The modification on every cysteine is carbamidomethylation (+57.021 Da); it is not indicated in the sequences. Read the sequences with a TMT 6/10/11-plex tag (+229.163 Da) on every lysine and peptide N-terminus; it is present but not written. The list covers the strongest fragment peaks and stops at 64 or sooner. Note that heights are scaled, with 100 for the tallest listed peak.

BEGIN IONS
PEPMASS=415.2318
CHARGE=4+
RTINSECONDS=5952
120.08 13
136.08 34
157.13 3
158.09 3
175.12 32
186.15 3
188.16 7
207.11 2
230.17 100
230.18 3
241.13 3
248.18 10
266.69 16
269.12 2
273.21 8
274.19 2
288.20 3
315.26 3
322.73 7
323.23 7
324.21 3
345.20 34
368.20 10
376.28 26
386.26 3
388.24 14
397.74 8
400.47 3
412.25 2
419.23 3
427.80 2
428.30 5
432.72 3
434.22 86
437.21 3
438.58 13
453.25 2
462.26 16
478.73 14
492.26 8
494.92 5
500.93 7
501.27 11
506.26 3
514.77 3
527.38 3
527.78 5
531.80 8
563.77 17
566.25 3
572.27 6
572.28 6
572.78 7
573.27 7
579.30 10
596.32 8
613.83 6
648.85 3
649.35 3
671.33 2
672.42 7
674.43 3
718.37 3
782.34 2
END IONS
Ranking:
* DAYREFDRK 99%
Chemical formula: C68[13C]8H118N18[15N]2O21; Monoisotopic mass: 1656.8989 Da; Matched intensity: 52%; Cleavages seen: 7 of 8; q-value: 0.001; Organism: Homo sapiens; Stretches of unproven order: A2-Y3
Peak identities: 376.28 is y1, 266.69 is y2++, 324.21 is y3++, 397.74 is y4++, 462.26 is y5++, 438.58 is y8+++, 345.20 is b1, 579.30 is b3, 368.20 is b4++, 432.72 is b5++, 506.26 is b6++, 563.77 is b7++, 453.25 is y5-H2O++, 531.80 is y6-NH3++, 648.85 is y8-NH3++, 718.37 is b4-NH3, 388.24 is a2, 120.08 is imm. F, 136.08 is imm. Y, 230.17 is tag ion, 649.35 is y8-NH3++ isotope

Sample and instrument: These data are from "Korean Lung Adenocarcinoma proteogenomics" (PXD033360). Taxon: Homo sapiens. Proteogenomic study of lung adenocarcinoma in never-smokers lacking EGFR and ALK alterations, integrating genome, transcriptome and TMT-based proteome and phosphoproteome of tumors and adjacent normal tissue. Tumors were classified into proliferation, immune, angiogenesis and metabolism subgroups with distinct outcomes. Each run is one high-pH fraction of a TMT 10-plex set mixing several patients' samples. Sample details: material: lung tissue; clinical group: never-smoker lung adenocarcinoma without EGFR or ALK alteration; extract: tryptic peptides, high-pH reversed-phase fraction, global proteome; fraction: 11. Proteins were cut into peptides with trypsin. Instrument and fragmentation method: Q Exactive, HCD.